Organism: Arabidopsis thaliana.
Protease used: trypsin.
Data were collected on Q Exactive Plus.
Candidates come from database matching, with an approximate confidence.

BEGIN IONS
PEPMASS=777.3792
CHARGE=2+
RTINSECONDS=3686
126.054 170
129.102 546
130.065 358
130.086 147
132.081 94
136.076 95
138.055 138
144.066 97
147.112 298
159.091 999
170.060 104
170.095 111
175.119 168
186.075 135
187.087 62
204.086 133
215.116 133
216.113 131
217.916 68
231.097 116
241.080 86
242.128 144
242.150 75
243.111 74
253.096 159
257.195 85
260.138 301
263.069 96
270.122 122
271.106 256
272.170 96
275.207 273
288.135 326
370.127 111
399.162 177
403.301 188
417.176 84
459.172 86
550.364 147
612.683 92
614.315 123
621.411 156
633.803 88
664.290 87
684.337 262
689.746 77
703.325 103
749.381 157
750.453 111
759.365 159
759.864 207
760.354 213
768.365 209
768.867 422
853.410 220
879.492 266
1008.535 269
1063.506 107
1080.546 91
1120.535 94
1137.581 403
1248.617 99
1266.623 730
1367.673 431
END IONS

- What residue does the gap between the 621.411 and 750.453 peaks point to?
  The match is glutamate (E): gap 129.042, residue mass 129.043.

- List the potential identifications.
  WTEEEEEAFKKK
ID confidence: very strong, 99%

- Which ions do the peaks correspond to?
  y1+ 147.112 | y2+ 275.207 | y3+ 403.301 | y4+ 550.364 | y5+ 621.411 | y6+ 750.453 | y7+ 879.492 | y8+ 1008.535 | y9+ 1137.581 | y10+ 1266.623 | y10++ 633.803 | y11+ 1367.673 | y11++ 684.337 | b2+ 288.135 | b3+ 417.176 | y1-H2O+ 129.102 | y1-NH3+ 130.086 | y2-H2O+ 257.195 | y9-NH3+ 1120.535 | y10-H2O+ 1248.617 | b2-H2O+ 270.122 | b3-H2O+ 399.162 | a2+ 260.138 | parent-H2O++ 768.365 | parent-NH3++ 768.867 | TE internal 231.097 | EEEA internal 459.172 | W immonium 159.091